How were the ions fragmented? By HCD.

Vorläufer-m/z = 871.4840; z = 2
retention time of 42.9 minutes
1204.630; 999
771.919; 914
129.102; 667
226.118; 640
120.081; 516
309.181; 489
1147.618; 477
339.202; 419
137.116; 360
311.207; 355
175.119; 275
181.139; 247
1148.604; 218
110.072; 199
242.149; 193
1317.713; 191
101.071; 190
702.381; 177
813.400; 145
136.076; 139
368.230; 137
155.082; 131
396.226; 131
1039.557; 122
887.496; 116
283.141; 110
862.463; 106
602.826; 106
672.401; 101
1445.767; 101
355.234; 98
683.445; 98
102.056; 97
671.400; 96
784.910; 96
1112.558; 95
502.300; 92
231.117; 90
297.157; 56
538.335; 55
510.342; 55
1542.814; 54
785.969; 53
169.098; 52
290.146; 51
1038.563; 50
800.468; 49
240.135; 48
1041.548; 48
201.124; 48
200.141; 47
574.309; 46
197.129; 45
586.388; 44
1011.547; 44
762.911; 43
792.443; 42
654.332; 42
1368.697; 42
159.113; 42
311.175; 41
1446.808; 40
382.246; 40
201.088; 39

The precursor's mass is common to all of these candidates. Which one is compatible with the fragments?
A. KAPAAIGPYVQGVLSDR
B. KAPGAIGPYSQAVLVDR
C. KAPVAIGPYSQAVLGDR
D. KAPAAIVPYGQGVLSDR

Final answer: B, KAPGAIGPYSQAVLVDR.

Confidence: high
Assignments: 1204.630 y11 | 771.919 y15^2 | 226.118 int(APG) | 1147.618 y10 | 339.202 int(PGAI) | 175.119 y1 | 242.149 int(GAI) | 1317.713 y12 | 101.071 immonium Q | 136.076 immonium Y | 396.226 int(PGAIG) | 887.496 y8 | 862.463 parent-18^2 | 602.826 y11^2 | 672.401 y6 | 1445.767 y14 | 502.300 y4 | 297.157 int(APGA) | 538.335 b6 | 510.342 a6 | 1542.814 y15 | 290.146 y2 | 800.468 y7 | 200.141 b2 | 574.309 y10^2 | 762.911 y15-18^2